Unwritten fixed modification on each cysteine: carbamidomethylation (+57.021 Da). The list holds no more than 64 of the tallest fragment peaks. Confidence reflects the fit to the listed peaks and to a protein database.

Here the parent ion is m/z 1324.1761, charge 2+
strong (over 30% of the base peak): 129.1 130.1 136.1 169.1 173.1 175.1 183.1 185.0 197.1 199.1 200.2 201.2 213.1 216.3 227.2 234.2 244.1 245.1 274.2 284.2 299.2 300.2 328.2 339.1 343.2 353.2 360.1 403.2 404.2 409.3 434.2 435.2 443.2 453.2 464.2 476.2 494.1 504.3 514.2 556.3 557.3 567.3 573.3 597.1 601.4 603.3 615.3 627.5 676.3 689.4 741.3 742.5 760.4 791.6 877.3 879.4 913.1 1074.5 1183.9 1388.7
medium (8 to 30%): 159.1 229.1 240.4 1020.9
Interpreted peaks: 234.2 y2, 434.2 y4, 676.3 y6, 791.6 y7, 1074.5 y10, 169.1 b2, 284.2 b3, 760.4 b7
Call: APDFTIDSTQIAGGAQGLLDEISISK
How sure: 0.90
Modified residues: none; Precursor mass error: -0.5 ppm; Cleavages seen: 8 of 25; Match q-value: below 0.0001; Source protein: UPF0409 lipoprotein (MSMEI_5270, I7FS93); Protein positions: 265-290; Neutral mass: 2646.338 Da

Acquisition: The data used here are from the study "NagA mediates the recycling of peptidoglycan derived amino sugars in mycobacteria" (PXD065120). Organism of origin: Mycolicibacterium smegmatis. Experimental condition: material: whole cells; medium: Middlebrook 7H9; time: mid-exponential phase (OD600 0.8); genotype: nagA deletion mutant. enzyme=trypsin. Instrument of acquisition: Orbitrap Fusion. Fragments were measured at unit resolution, so match them within 0.5 m/z.